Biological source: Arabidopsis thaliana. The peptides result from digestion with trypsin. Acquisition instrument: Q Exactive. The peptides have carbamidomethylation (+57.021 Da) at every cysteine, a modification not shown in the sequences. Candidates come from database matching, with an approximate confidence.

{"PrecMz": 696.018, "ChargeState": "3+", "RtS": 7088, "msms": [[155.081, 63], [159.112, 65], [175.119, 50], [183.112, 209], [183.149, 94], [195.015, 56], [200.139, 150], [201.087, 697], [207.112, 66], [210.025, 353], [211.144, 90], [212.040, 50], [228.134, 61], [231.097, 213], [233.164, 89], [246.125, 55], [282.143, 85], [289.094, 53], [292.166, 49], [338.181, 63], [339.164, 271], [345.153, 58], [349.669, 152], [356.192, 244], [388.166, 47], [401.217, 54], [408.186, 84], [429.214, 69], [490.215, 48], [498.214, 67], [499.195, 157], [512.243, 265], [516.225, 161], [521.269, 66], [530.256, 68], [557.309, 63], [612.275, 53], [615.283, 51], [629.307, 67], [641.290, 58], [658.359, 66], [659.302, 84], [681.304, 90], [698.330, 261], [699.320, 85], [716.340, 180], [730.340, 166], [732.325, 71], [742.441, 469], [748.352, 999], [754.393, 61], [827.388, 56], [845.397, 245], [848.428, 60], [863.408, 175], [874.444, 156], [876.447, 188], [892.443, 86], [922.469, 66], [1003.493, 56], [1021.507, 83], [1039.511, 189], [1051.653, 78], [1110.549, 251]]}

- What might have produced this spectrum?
  QVQCISFIAYKPPSFTEA [99%]

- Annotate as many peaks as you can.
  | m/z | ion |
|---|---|
| 748.35 | y7 |
| 201.09 | y2-H2O |
| 339.16 | b3-NH3 |
| 698.33 | b6-H2O |
| 1110.55 | y10 |
| 845.40 | b7-H2O |
| 356.19 | b3 |
| 231.10 | internal-TE |
| 1039.51 | y9 |
| 876.45 | y8 |
| 716.34 | b6 |
| 863.41 | b7 |
| 730.34 | y7-H2O |
| 516.23 | b4 |
| 499.20 | b4-NH3 |
| 200.14 | a2 |
| 282.14 | internal-PPS |
| 699.32 | b6-NH3 |
| 659.30 | internal-PPSFTE |
| 1021.51 | y9-H2O |
| 429.21 | internal-PPSF |
| 498.21 | b4-H2O |
| 629.31 | b5 |
| 338.18 | b3-H2O |
| 228.13 | b2 |
| 289.09 | internal-QC |
| 612.28 | b5-NH3 |
| 292.17 | internal-YK |
| 388.17 | internal-VQC |